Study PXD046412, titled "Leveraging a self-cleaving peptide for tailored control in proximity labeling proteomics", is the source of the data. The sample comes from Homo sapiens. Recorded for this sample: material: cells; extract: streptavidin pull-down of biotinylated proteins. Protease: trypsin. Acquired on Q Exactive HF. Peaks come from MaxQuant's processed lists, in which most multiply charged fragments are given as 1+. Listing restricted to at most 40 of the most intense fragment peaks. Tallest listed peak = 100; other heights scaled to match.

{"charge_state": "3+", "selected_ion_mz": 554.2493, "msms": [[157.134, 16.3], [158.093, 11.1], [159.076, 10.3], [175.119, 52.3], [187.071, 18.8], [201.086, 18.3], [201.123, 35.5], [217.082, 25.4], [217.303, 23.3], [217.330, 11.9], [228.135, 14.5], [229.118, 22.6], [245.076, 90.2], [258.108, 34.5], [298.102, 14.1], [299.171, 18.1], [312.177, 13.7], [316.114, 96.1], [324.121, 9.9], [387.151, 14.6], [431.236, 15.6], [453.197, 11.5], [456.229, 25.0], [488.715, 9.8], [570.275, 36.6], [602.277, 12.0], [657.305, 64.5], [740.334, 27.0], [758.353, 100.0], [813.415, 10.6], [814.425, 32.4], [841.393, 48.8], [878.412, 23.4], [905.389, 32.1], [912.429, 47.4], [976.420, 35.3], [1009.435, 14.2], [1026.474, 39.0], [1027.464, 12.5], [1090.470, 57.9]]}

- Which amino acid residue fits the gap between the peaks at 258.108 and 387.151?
  Measured gap 129.043 versus residue mass 129.043: a match to glutamate (E).

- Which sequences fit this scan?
  AADEALNAM[+15.9949]TSNGSHR
Probability correct: 0.99

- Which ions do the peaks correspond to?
  158.093 -> y1-NH3, 159.076 -> int AD-CO, 175.119 -> y1, 187.071 -> int AD, 201.086 -> int EA, 217.082 -> int DE-CO, 228.135 -> int LN, 245.076 -> int DE, 258.108 -> b3, 298.102 -> int ADE-H2O, 299.171 -> int ALN, 312.177 -> y2, 316.114 -> int ADE, 387.151 -> b4, 453.197 -> y8++, 456.229 -> y4, 488.715 -> y9++, 570.275 -> y5, 602.277 -> y11++, 657.305 -> y6, 740.334 -> y7-H2O, 758.353 -> y7, 841.393 -> y8-CH4SO, 905.389 -> y8, 912.429 -> y9-CH4SO, 976.420 -> y9, 1026.474 -> y10-CH4SO, 1027.464 -> b11-CH4SO, 1090.470 -> y10